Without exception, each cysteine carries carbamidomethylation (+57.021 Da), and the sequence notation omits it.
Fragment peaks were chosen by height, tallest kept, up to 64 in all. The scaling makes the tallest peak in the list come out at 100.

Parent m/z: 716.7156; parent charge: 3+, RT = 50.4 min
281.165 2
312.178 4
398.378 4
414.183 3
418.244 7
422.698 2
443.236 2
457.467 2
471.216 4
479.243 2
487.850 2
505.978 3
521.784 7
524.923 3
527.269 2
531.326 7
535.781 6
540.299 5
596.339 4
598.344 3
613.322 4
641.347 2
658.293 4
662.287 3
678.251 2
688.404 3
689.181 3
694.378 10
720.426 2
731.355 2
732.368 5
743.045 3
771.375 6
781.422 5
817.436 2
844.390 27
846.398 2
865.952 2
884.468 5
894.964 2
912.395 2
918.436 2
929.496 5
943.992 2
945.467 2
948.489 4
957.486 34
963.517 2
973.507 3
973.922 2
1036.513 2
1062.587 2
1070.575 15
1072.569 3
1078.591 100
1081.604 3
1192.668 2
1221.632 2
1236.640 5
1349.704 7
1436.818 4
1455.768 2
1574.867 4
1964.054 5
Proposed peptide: SVKDNWNILPSLSYIGVSR - very likely, 90%
Mods: none; Calculated mass: 2147.1375 Da; Mass error: -5.8 ppm; Bond coverage: 8 of 18
Peak labels:
ion	m/z
b7-NH3++	414.183
y4	418.244
b7++	422.698
b8++	479.243
b9-NH3++	527.269
y5	531.326
b9++	535.781
y11++	596.339
y6	694.378
y7	781.422
b7	844.390
b15++	865.952
b17++	943.992
b8	957.486
y9-H2O	963.517
b9	1070.575
y10	1078.591
b11-H2O	1236.640
b12-H2O	1349.704

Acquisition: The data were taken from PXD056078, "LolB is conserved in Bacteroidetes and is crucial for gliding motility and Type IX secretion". Species: Flavobacterium johnsoniae. enzyme=trypsin. Note that the instrument was timsTOF Pro.